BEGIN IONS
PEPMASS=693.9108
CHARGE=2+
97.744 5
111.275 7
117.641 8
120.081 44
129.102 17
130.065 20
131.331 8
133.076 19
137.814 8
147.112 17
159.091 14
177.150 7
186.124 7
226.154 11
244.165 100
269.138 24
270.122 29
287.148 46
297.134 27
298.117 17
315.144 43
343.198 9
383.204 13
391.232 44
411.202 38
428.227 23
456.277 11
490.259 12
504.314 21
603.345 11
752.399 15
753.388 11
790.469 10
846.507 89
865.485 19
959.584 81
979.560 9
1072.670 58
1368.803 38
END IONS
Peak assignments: 147.112 = y1, 244.165 = y2, 391.232 = y3, 504.314 = y4, 846.507 = y8, 959.584 = y9, 1072.670 = y10, 315.144 = b2, 428.227 = b3, 129.102 = y1-H2O, 226.154 = y2-H2O, 297.134 = b2-H2O, 298.117 = b2-NH3, 411.202 = b3-NH3, 752.399 = b7-H2O, 753.388 = b7-NH3, 865.485 = b8-H2O, 979.560 = b9-NH3, 287.148 = a2, 343.198 = int LGTA, 120.081 = imm F, 159.091 = imm W
Top candidate: QWILGTAILFPK (prob. 0.99)
Modifications: none | Formula: C69H107N15O15 | Calculated mass: 1385.8071 Da | Precursor error: -0.0 ppm | Share of listed intensity explained: 76% | Bonds covered: 7 of 11 | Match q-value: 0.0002

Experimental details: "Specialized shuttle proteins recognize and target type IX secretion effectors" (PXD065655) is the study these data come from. Species: Flavobacterium johnsoniae. Sample details: strain: CJ1827 (streptomycin-resistant derivative of ATCC 17061); material: cell lysate; medium: Casitone Yeast Extract (CYE); extract: anti-GFP co-immunoprecipitation after DSSO cross-linking. Proteins were proteolysed with trypsin. The instrument was Q Exactive Plus. Processing: isotope clusters collapsed and converted to charge 1; other peaks left as measured.